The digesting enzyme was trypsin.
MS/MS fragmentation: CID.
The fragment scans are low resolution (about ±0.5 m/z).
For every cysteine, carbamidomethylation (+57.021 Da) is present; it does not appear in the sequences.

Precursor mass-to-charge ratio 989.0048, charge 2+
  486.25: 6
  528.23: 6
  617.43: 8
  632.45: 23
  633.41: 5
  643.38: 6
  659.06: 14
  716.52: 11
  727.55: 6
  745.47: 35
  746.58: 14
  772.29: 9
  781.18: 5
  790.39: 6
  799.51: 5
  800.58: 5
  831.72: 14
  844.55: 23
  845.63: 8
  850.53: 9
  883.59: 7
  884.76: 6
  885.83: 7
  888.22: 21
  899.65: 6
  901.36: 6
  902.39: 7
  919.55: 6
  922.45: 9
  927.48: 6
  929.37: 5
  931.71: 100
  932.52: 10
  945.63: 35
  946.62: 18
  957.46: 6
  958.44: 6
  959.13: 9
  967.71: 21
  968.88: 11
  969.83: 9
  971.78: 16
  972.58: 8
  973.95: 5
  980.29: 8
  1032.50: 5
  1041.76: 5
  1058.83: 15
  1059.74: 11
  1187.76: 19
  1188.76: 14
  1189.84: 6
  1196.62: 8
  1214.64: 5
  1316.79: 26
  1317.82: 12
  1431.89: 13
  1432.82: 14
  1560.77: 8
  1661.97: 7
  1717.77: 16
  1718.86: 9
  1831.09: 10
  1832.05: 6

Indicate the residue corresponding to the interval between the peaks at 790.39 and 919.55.
The step is 129.16; glutamate (E) has residue mass 129.04 and matches it.

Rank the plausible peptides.
DSLTEDEELTVLSRELK
ID confidence: 0.99
Also possible: -

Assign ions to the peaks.
528.23 (b5-H2O) | 632.45 (y5) | 643.38 (b6-H2O) | 659.06 (y11^2+) | 716.52 (y12^2+) | 727.55 (y6-H2O) | 745.47 (y6) | 746.58 (y6 isotope) | 772.29 (b7-H2O) | 781.18 (y13^2+) | 790.39 (b7) | 831.72 (y14^2+) | 844.55 (y7) | 845.63 (y7 isotope) | 888.22 (y15^2+) | 901.36 (b8-H2O) | 902.39 (b8-NH3) | 919.55 (b8) | 927.48 (y8-H2O) | 931.71 (y16^2+) | 945.63 (y8) | 946.62 (y8 isotope) | 980.29 (p-H2O^2+) | 1032.50 (b9) | 1041.76 (y9-NH3) | 1058.83 (y9) | 1059.74 (y9 isotope) | 1187.76 (y10) | 1188.76 (y10 isotope) | 1214.64 (b11-H2O) | 1316.79 (y11) | 1317.82 (y11 isotope) | 1431.89 (y12) | 1432.82 (b13) | 1560.77 (y13 or a14) | 1661.97 (y14) | 1717.77 (b15) | 1718.86 (b15 isotope) | 1831.09 (b16) | 1832.05 (b16 isotope)

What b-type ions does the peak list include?
b7, b8, b9, b13, b15 and b16.

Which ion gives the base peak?
The peak at m/z 931.71 is y16^2+: the last 16 residues (SLTEDEELTVLSRELK), charge 2+.

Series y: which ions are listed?
y5, y6, y7, y8, y9, y10, y11, y12, y13, y14, y15 and y16.